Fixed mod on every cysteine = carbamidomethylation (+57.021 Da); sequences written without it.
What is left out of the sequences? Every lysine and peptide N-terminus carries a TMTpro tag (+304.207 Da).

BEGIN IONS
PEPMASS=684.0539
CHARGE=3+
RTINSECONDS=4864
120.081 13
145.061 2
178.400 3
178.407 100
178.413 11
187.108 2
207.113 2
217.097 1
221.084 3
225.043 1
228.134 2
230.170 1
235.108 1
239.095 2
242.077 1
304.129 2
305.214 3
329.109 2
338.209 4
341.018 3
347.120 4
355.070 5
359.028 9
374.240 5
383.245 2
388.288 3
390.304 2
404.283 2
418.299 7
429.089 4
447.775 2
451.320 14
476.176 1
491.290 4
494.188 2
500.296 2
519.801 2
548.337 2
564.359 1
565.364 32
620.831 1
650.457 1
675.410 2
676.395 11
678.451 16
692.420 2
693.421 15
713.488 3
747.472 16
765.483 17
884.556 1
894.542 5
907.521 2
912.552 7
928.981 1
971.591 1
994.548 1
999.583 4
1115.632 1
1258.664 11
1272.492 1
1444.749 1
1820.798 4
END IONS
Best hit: LFLSFSGSDVQNK - 99%
Elemental formula: C81[13C]14H150N18[15N]4O27
Calculated mass: 2049.1392 Da
Mass error: +0.3 ppm
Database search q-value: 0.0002
Source protein: Sorting nexin-8 (SNX8, Q9Y5X2)
Neutral mass: 2049.140 Da
Residues the ladder does not order: Q11-N12
Labelled peaks: {"y1": 451.320, "y3": 693.421, "y5": 907.521, "y6": 994.548, "b1": 418.299, "b2": 565.364, "b3": 678.451, "b4": 765.483, "b5": 912.552, "b6": 999.583, "b9": 1258.664, "y2-NH3": 548.337, "y3-H2O": 675.410, "y3-NH3": 676.395, "b4-H2O": 747.472, "b5-H2O": 894.542, "a1": 390.304, "a3": 650.457, "a5": 884.556, "a6": 971.591, "internal SG": 145.061, "internal SF-CO": 207.113, "internal SF-H2O": 217.097, "internal VQ": 228.134, "internal SF": 235.108, "internal SGSD": 347.120, "imm. F": 120.081, "tag ion": 305.214}

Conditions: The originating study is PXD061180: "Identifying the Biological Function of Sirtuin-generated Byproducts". The specimen is from Homo sapiens. The sample: strain: HCT116; material: cell lysate; extract: soluble fraction after 48-58 °C heat gradient; multiplexed treatments: water control, O-acetyl-ADP-ribose, ADP-ribose, nicotinamide, NAD, AMP (1 mM each). Proteins were proteolysed with trypsin. Peptides were fragmented with HCD and the spectra were recorded on Orbitrap Fusion Lumos.